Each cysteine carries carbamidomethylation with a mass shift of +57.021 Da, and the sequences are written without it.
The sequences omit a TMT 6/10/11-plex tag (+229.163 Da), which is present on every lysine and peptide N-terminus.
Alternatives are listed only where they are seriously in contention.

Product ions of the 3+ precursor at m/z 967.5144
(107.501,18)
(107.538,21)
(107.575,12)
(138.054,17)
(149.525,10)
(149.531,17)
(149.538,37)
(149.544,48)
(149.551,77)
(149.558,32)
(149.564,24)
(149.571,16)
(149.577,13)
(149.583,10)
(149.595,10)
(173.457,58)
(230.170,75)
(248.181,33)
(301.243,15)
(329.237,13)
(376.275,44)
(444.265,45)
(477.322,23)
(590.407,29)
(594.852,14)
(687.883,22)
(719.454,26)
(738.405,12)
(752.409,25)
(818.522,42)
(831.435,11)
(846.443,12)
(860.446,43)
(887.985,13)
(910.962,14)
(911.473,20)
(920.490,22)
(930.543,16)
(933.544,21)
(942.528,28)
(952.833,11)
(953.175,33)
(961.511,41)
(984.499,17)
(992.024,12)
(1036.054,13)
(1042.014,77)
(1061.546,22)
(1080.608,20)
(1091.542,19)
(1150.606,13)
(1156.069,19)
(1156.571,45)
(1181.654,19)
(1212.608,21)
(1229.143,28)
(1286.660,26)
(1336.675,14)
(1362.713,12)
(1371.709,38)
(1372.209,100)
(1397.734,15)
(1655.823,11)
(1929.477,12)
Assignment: VDASTQKGEESETFDVELTK
Estimated confidence: 99%
Molecular formula: C117[13C]12H209N26[15N]3O45; Share of listed intensity explained: 49%; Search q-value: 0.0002; Protein: Multiple PDZ domain protein (MPDZ, O75970); Protein positions: 363-382; Organism: Homo sapiens; Measured neutral mass: 2899.521 Da; Order taken from the database: A3-Q6, S11-E12
Ions assigned:
230.170	cleaved tag
301.243	a1
329.237	b1
376.275	y1
444.265	b2
477.322	y2
590.407	y3
594.852	b7²⁺
687.883	b9²⁺
719.454	y4
752.409	b10²⁺
818.522	y5
831.435	b6
860.446	b12²⁺
910.962	b13²⁺
933.544	y6
961.511	precursor-H2O³⁺
984.499	b14²⁺
1042.014	b15²⁺
1080.608	y7
1091.542	b16²⁺
1156.069	b17²⁺
1156.571	b17²⁺ iso1
1181.654	y8
1212.608	b18²⁺
1229.143	y18²⁺
1286.660	y19²⁺
1397.734	y10
1655.823	y12

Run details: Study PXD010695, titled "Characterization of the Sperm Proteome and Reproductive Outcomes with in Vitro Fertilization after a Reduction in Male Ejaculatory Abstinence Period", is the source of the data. Derived from Homo sapiens. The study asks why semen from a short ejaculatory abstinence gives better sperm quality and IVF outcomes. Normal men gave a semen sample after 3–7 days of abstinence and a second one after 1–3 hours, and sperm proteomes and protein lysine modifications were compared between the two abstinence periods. Sample conditions: material: sperm from semen; clinical group: normal. For digestion, trypsin was used. These are HCD spectra acquired on Orbitrap Fusion.